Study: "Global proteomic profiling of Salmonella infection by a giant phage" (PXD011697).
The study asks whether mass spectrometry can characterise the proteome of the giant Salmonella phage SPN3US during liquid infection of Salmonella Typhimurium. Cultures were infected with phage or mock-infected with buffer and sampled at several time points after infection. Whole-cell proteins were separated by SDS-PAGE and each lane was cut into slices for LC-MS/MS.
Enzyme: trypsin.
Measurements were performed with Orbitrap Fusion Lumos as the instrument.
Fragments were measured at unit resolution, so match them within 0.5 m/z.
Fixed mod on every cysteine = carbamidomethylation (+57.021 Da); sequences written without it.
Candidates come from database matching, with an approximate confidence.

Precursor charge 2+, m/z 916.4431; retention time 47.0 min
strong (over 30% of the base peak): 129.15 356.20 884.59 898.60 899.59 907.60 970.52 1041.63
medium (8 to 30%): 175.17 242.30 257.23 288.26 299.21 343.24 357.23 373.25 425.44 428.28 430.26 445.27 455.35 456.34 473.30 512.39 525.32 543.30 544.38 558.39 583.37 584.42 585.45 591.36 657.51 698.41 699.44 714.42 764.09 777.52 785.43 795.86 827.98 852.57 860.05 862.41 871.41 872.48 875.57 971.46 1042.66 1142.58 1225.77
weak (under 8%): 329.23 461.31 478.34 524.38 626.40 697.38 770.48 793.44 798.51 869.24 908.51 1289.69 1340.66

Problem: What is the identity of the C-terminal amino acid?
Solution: That is arginine (R).

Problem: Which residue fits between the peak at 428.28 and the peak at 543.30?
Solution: Difference 115.02, in line with aspartate (D) (residue mass 115.03).

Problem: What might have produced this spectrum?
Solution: LKGEDM(+15.99)TAANAMASHLR
Estimated confidence: 99%
Competing matches: none

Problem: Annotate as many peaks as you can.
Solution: [(175.17, "y1"), (288.26, "y2"), (425.44, "y3"), (512.39, "y4"), (583.37, "y5"), (714.42, "y6"), (785.43, "y7"), (899.59, "y8"), (970.52, "y9"), (1041.63, "y10"), (1142.58, "y11"), (1289.69, "y12"), (795.86, "y15++"), (860.05, "y16++"), (242.30, "b2"), (299.21, "b3"), (428.28, "b4"), (543.30, "b5"), (862.41, "b8"), (524.38, "b10++"), (697.38, "y6-NH3"), (525.32, "b5-H2O"), (907.60, "precursor-H2O++"), (584.42, "y5 isotope"), (971.46, "y9 isotope"), (1042.66, "y10 isotope")]

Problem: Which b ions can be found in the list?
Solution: b2, b3, b4, b5, b8 and b10.